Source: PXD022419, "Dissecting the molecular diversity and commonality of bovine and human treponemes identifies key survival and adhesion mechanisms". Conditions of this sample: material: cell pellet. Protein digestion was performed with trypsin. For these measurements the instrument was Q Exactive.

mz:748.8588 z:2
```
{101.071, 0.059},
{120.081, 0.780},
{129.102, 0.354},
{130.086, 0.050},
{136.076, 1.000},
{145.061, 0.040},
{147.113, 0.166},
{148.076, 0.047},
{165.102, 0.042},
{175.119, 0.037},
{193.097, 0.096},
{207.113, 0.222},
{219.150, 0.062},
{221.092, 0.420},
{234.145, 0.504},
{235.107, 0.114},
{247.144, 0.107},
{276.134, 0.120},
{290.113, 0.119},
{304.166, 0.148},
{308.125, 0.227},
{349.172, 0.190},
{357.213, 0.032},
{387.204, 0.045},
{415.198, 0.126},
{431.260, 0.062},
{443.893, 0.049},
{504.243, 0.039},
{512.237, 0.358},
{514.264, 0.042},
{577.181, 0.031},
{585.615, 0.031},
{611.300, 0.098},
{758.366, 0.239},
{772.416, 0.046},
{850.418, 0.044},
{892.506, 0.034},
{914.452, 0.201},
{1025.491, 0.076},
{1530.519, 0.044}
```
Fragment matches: 147.113 = y1 +K; 234.145 = y2 +S; 349.172 = y3 +D; 512.237 = y4 +Y; 611.300 = y5 +V; 758.366 = y6 +F; 221.092 = b2 +YG; 308.125 = b3 +S; 129.102 = y1-18; 130.086 = y1-17; 1025.491 = y9-17; 290.113 = b3-18; 193.097 = a2; 145.061 = internal GS; 207.113 = internal SF-28; 219.150 = internal VF-28; 235.107 = internal SF; 247.144 = internal VF; 276.134 = internal FQ; 304.166 = internal GVF; 101.071 = imm(Q); 120.081 = imm(F); 136.076 = imm(Y)
ID: YGSFQGVFVYDSK - very high
Molecular formula: C71H97N15O21
Calculated mass: 1495.6983 Da
Precursor mass error: +3.1 ppm
Backbone bonds with an ion: 8 of 12
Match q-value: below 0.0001
Residues whose order the peaks leave open: Y1-G2, F4-V7